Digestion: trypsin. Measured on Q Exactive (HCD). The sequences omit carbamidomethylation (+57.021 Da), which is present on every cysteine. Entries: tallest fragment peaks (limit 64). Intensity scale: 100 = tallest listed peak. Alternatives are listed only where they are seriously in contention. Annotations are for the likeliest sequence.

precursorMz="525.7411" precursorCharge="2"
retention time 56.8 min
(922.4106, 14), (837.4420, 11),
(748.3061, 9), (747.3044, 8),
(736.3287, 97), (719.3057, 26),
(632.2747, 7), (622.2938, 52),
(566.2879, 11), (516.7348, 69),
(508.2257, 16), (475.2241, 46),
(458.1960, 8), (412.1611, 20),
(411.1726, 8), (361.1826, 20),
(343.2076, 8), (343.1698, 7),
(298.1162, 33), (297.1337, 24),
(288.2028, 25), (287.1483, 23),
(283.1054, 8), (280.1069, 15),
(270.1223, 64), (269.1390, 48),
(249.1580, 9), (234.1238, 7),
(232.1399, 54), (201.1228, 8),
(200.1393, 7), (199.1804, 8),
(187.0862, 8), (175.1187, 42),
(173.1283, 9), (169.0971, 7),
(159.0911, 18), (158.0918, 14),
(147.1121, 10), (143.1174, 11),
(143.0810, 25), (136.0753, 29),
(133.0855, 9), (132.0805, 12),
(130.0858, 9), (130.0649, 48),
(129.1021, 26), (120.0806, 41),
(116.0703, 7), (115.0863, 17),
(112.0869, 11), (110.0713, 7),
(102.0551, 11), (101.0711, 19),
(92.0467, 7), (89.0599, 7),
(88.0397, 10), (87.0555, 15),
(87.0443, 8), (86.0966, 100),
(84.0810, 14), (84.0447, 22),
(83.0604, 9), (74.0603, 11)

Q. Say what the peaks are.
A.
175.1187	y1
232.1399	y2
361.1826	y3
475.2241	y4
622.2938	y5
736.3287	y6
922.4106	y7
158.0918	y1-NH3
343.1698	y3-H2O
458.1960	y4-NH3
719.3057	y6-NH3
297.1337	b2-H2O
298.1162	b2-NH3
411.1726	b3-H2O
412.1611	b3-NH3
101.0711	a1
287.1483	a2
516.7348	precursor-H2O++
84.0447	imm E-H2O
87.0555	imm N
102.0551	imm E
112.0869	imm R-NH3
120.0806	imm F
159.0911	imm W

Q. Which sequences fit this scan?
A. QWNFNEGR
Assignment confidence: 99%

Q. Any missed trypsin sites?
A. No.

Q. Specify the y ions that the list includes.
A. y1, y2, y3, y4, y5, y6 and y7.

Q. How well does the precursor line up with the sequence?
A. Theoretical m/z 525.7412; mass error -0.2 ppm.

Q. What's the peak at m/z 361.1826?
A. The ion observed at m/z 361.1826 is y3. It represents the last 3 residues (EGR), charge 1+.